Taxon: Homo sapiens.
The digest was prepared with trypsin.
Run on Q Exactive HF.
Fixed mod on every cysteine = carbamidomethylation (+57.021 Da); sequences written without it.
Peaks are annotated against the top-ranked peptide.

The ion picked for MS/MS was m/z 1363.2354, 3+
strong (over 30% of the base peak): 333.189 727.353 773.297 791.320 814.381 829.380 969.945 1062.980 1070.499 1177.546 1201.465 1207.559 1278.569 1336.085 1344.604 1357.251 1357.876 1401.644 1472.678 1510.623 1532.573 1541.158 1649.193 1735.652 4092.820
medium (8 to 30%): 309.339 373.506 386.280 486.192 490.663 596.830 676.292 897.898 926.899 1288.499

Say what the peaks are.
333.189	y3
727.353	y6
814.381	y7
1070.499	y9
1207.559	y10
1344.604	y11
1401.644	y12
1472.678	y13
829.380	y15(2+)
897.898	y16(2+)
969.945	y18(2+)
1062.980	y20(2+)
1177.546	y22(2+)
1278.569	y24(2+)
1336.085	y25(2+)
1541.158	y29(2+)
1649.193	y31(2+)
676.292	b8
791.320	b9
1201.465	b13
1288.499	b14
1532.573	b16
486.192	b6-H2O
773.297	b9-H2O
1357.251	precursor-H2O(3+)

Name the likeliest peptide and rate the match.
GSSGSQATDSEGHSEDSDTQSVSGHGQAGHHQQSHQESAR, 99%

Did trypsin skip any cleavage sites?
No site was missed.

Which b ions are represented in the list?
b8, b9, b13, b14 and b16.

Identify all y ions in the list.
y3, y6, y7, y9, y10, y11, y12, y13, y15, y16, y18, y20, y22, y24, y25, y29 and y31.